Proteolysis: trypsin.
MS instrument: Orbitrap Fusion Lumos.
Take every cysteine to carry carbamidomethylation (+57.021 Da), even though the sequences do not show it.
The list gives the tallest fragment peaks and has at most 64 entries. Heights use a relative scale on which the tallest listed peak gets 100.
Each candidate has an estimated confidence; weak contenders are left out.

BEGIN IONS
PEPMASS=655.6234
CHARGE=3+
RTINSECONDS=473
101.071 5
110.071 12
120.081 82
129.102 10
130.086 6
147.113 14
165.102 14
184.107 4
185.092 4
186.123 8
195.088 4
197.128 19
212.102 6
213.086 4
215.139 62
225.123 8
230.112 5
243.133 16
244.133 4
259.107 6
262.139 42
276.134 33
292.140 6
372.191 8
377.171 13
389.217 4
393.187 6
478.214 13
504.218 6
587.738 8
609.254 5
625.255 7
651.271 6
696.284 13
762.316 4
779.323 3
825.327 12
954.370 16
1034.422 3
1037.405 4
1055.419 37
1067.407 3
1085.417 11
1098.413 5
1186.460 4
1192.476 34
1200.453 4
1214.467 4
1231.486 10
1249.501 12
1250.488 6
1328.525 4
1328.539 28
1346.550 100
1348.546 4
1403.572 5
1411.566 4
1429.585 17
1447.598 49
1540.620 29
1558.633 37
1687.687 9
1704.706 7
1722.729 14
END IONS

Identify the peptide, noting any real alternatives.
ELFQTPGHTEESMTDDK (confidence 99%)

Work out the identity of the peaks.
{"imm Q": 101.071, "imm H": 110.071, "imm F": 120.081, "y1-H2O+": 129.102, "y1-NH3+": 130.086, "y1+": 147.113, "int. GH": 195.088, "int. QT-H2O": 212.102, "a2+": 215.139, "b2-H2O+": 225.123, "int. QT": 230.112, "b2+": 243.133, "y2+": 262.139, "int. FQ": 276.134, "int. PGH": 292.140, "b3-H2O+": 372.191, "int. LFQ": 389.217, "int. TPGH": 393.187, "y4+": 478.214, "y10-H2O++": 587.738, "y5+": 609.254, "y11++": 625.255, "int. PGHTEE": 651.271, "y6+": 696.284, "y14-H2O++": 779.323, "y7+": 825.327, "y8+": 954.370, "y9-H2O+": 1037.405, "y9+": 1055.419, "y10+": 1192.476, "y11-H2O+": 1231.486, "y11+": 1249.501, "y12-H2O+": 1328.539, "y12+": 1346.550, "y13-H2O+": 1429.585, "y13+": 1447.598, "y14-NH3+": 1558.633, "y15-H2O+": 1704.706, "y15+": 1722.729}

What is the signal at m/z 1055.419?
Ion: y9+. m/z: 1055.419. Corresponds to the last 9 residues (TEESMTDDK), charge 1+.

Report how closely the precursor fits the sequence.
The calculated m/z is 655.6229, so the error is +0.7 ppm.